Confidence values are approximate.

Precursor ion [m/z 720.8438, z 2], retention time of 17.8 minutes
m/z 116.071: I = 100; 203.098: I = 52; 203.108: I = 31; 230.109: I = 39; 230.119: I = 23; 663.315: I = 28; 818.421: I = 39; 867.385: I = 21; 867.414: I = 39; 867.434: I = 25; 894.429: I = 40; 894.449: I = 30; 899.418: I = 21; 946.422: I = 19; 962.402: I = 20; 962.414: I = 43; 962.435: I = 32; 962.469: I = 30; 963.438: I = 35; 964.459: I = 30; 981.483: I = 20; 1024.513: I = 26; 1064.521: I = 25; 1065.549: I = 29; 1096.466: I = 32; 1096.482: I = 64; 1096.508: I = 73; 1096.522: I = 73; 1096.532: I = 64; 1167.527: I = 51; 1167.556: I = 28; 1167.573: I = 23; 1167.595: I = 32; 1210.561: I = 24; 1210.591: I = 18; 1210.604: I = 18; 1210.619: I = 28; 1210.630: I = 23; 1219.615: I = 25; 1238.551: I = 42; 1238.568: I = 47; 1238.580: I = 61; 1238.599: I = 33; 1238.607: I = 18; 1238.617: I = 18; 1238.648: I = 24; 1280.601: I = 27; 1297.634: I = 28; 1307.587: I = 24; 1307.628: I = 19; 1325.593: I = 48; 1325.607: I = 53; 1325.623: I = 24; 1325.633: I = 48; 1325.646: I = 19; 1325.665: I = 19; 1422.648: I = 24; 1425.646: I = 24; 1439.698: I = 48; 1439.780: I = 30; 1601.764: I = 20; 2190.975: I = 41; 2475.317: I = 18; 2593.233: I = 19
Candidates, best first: {"TQFVRFDSDAASP": "very high"}
Monoisotopic mass: 1439.6681 Da
Bond coverage: 8 of 12
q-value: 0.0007
Neutral mass: 1439.673 Da
Fragment ions: 116.071 -> y1 | 203.098 -> y2 | 1064.521 -> y10 | 230.109 -> b2 | 894.449 -> b7 | 981.483 -> b8 | 1096.508 -> b9 | 1167.556 -> b10 | 1238.580 -> b11 | 1325.607 -> b12 | 663.315 -> b12²⁺ | 963.438 -> b8-H2O | 964.459 -> b8-NH3 | 1307.587 -> b12-H2O | 1210.591 -> a11 | 1297.634 -> a12

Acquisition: Source species: Homo sapiens. HLA-DQ-bound peptides were purified with an HLA-DQ-specific antibody from 16 HLA-homozygous B lymphoblastoid cell lines covering 14 frequent HLA-DQ molecules. The data were used to train and evaluate a peptide presentation predictor and to test whether trans-only HLA-DQ alpha/beta variants contribute to the HLA-DQ immunopeptidome. Each cell line's eluate was fractionated by reversed-phase HPLC, and each fraction was run separately. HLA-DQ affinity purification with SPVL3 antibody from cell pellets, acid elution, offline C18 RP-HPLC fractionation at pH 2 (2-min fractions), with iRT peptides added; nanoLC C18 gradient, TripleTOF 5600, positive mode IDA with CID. Conditions of this sample: run type: fraction series; strain: IHW09031; material: HLA-homozygous B lymphoblastoid cells; medium: RPMI with 15% fetal bovine serum and sodium pyruvate; extract: HLA-DQ-bound peptides (SPVL3 antibody affinity eluate); fraction: RP-HPLC fraction 20. The peptides were not produced by a protease digestion step. The experiment used TripleTOF 5600 as its mass spectrometer.